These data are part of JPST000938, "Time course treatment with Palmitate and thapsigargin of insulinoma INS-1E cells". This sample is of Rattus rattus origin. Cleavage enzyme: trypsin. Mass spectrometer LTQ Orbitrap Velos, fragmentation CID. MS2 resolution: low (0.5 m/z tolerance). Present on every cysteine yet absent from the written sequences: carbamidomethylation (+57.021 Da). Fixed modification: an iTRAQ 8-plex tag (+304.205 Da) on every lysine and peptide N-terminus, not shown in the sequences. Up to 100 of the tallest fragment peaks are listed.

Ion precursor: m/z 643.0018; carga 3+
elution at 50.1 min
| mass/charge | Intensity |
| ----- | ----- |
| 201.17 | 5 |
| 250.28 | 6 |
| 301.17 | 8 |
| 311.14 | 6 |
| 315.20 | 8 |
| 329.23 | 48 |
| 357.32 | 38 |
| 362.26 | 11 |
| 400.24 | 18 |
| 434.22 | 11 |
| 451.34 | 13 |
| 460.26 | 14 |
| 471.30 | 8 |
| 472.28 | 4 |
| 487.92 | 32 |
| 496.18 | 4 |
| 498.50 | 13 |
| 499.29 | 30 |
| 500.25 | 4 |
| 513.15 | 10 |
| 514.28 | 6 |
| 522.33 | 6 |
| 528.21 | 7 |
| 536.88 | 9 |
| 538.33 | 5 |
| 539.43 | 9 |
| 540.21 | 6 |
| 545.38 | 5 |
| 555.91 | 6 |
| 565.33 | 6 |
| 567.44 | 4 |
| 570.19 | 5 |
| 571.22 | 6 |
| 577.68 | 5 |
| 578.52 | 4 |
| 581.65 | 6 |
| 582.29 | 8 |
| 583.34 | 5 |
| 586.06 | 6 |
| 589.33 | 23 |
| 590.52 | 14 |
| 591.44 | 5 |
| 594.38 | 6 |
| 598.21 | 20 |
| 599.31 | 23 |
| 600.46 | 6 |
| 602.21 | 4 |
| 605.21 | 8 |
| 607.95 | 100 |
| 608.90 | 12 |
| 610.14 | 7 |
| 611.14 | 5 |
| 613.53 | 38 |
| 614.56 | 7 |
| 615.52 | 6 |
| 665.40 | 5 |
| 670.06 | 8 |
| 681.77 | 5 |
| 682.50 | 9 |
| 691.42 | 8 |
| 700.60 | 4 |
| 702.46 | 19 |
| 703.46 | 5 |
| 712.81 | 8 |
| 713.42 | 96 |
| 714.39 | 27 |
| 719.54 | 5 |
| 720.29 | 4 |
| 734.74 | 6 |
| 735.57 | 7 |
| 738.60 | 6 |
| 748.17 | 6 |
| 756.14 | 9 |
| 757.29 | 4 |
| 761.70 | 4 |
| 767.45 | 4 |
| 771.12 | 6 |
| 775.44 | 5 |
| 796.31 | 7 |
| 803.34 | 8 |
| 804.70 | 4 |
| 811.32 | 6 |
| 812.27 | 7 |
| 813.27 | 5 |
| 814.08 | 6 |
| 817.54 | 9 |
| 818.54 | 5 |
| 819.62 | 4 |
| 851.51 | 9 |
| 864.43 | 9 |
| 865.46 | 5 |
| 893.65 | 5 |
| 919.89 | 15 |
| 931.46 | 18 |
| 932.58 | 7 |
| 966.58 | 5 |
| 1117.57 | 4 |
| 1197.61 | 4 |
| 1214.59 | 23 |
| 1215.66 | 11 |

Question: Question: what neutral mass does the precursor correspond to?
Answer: The value is 1925.984 Da, the product of (m/z − 1.00728) and 3.

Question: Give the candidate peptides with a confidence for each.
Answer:
1) GHVDPGENDLETALR (90%)

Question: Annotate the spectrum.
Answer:
607.95 y11^2
713.42 b4
613.53 b9^2
357.32 b4^2
499.29 b2
714.39 b4 iso1
1214.59 y11
589.33 y5
598.21 b3
702.46 y6
931.46 y8
400.24 y7-H2O^2
460.26 y4
362.26 b1
434.22 b6^2
1215.66 y11 iso1
817.54 y7
471.30 a2
932.58 y8 iso1
555.91 b8^2
703.46 y6 iso1
665.40 y12^2
818.54 y7 iso1
1117.57 y10
500.25 b2 iso1

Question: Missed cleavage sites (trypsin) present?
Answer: The peptide contains none.

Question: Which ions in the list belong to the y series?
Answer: y4, y5, y6, y7, y8, y10, y11 and y12.